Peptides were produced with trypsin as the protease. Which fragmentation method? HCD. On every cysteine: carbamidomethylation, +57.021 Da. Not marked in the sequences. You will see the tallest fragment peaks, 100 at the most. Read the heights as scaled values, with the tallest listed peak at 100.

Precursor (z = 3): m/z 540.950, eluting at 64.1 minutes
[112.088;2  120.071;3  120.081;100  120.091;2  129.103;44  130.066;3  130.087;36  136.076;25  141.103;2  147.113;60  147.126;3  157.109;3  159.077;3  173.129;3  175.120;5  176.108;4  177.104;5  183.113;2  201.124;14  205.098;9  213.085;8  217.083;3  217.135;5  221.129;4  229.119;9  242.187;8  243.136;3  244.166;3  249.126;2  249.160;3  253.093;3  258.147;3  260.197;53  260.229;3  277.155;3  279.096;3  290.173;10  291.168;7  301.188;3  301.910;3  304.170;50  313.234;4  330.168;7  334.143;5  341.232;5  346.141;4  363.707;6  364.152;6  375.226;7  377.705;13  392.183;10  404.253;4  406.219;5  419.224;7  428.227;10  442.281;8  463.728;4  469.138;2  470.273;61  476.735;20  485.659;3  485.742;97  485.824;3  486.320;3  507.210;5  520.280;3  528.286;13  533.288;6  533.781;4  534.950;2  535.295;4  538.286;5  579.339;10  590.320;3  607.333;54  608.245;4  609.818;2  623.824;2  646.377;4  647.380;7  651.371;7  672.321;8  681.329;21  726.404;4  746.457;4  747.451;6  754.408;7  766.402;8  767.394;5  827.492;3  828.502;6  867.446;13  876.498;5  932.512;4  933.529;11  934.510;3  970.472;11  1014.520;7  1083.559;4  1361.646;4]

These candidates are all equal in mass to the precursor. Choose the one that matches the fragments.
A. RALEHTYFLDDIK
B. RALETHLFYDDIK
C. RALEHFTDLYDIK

C - RALEHFTDLYDIK. Match counts for b and y ions: 11 for A, 8 for B and 21 for C.

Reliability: almost certain, 99%
Peak labels: {"112.088": "immonium R-NH3", "120.081": "immonium F", "129.103": "y1-H2O", "130.087": "y1-NH3", "136.076": "immonium Y", "147.113": "y1", "201.124": "int. DL-CO", "217.083": "int. TD", "221.129": "int. FT-CO", "229.119": "int. DL", "242.187": "y2-H2O", "243.136": "int. LE", "249.126": "int. FT", "249.160": "int. LY-CO", "260.197": "y2", "277.155": "int. LY", "279.096": "int. YD", "304.170": "b5++", "313.234": "a3", "330.168": "int. TDL", "341.232": "b3", "346.141": "int. FTD-H2O", "364.152": "int. FTD", "375.226": "y3", "377.705": "b6++", "392.183": "int. DLY", "419.224": "b7-H2O++", "428.227": "b7++", "442.281": "a4", "470.273": "b4", "476.735": "b8-H2O++", "485.742": "b8++", "507.210": "int. DLYD", "520.280": "y4-H2O", "534.950": "prec-H2O+++", "538.286": "y4", "579.339": "a5", "607.333": "b5", "623.824": "b10++", "651.371": "y5", "672.321": "b11-H2O++", "681.329": "b11++", "726.404": "a6", "754.408": "b6", "766.402": "y6", "867.446": "y7", "970.472": "b8", "1014.520": "y8", "1083.559": "b9", "1361.646": "b11"}